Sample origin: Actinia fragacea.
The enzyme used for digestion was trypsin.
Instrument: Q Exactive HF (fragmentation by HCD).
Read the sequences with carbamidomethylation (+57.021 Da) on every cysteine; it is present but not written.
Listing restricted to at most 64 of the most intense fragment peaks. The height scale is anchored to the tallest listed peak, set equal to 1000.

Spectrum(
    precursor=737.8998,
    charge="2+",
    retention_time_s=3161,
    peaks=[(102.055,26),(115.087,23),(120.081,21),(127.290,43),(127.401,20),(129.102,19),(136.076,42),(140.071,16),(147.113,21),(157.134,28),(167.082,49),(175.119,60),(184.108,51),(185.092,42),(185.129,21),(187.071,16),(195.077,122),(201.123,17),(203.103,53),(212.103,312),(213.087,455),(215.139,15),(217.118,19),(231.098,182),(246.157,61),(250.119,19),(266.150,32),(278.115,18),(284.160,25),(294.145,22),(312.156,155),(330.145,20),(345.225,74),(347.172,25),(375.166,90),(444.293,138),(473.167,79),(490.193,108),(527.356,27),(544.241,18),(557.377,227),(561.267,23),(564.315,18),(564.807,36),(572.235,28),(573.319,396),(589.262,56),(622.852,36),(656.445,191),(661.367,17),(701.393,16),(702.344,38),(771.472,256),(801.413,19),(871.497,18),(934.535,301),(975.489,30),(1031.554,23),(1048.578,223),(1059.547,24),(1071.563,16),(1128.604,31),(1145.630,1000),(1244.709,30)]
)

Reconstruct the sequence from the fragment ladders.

Since the precursor at m/z 737.8998 has charge 2+, its neutral mass is 1473.785 Da.

y ladder, starting at 19.018 for water plus a proton, read from the C-terminus:
y1 175.119: +156.101 = R
y2 246.157: +71.038 = A
y3 345.225: +99.068 = V
y4 444.293: +99.068 = V
y5 557.377: +113.084 = L/I
y6 656.445: +99.068 = V
y7 771.472: +115.027 = D
y8 934.535: +163.063 = Y
y9 1048.578: +114.043 = N
y10 1145.630: +97.052 = P
y11 1244.709: +99.079 = V
Delta mass, final y ion to intact peptide (MH+): 230.08 = possibly E + T

These steps get as far as (230.08 Da)VPNYDVLVVAR, leaving the gaps open. L = Leu or Ile.

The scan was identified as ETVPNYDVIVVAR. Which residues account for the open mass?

Gap 230.08 -> ET (230.090)
Its calculated mass is 1473.783 Da, and the precursor gives 1473.785.

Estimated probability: 99%
What each peak is: a1 102.055, imm(Y) 136.076, y1 175.119, internal PN-CO 184.108, internal TV 201.123, a2 203.103, internal PN 212.103, b2-H2O 213.087, b2 231.098, y2 246.157, internal NY-CO 250.119, internal NY 278.115, b3-H2O 312.156, y3 345.225, internal PNY 375.166, y4 444.293, internal PNYD 490.193, y5 557.377, y10-H2O++ 564.315, y10-NH3++ 564.807, y10++ 573.319, internal PNYDV 589.262, y11++ 622.852, y6 656.445, internal PNYDVI 702.344, y7 771.472, y8 934.535, y9-NH3 1031.554, y9 1048.578, y10-NH3 1128.604, y10 1145.630, y11 1244.709